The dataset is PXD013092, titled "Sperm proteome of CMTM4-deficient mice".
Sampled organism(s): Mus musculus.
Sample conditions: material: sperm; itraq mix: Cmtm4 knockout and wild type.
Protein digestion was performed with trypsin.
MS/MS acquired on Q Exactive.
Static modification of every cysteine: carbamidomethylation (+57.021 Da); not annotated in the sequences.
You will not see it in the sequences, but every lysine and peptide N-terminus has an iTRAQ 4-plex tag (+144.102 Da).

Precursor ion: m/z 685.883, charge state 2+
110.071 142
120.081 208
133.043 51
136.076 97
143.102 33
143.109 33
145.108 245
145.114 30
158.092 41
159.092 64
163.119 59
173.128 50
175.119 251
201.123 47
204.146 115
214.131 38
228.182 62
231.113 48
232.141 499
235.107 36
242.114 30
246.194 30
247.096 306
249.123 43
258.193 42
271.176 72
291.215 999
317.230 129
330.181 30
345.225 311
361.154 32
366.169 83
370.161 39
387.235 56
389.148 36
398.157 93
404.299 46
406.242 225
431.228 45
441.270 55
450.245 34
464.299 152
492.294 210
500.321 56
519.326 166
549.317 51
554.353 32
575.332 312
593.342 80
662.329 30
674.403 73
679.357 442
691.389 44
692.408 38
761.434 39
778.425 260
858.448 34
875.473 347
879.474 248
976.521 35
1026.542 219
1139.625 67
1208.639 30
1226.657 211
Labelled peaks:
* 120.081 = Imm-F
* 133.043 = Imm-C(cam)
* 145.108 = tag ion
* 173.128 = internal TV-CO
* 201.123 = internal TV
* 204.146 = a1
* 231.113 = internal FT-H2O
* 232.141 = b1
* 249.123 = internal FT
* 291.215 = y1
* 317.230 = a2
* 345.225 = b2
* 361.154 = internal TVC
* 389.148 = internal CLD
* 406.242 = y2
* 464.299 = a3
* 492.294 = b3
* 519.326 = y3
* 575.332 = b4-H2O
* 593.342 = b4
* 662.329 = y4-NH3
* 674.403 = b5-H2O
* 679.357 = y4
* 692.408 = b5
* 778.425 = y5
* 879.474 = y6
* 1026.542 = y7
* 1139.625 = y8
Candidates:
- SIFTVCLDK (prob. 0.99)
PTMs: only the fixed ones; Elemental formula: C56[13C]6H103N13[15N]2O17S; Matched intensity: 66%; Bonds covered: 8 of 8; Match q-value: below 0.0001; Species: Mus musculus; Neutral mass: 1369.751 Da; Order taken from the database: none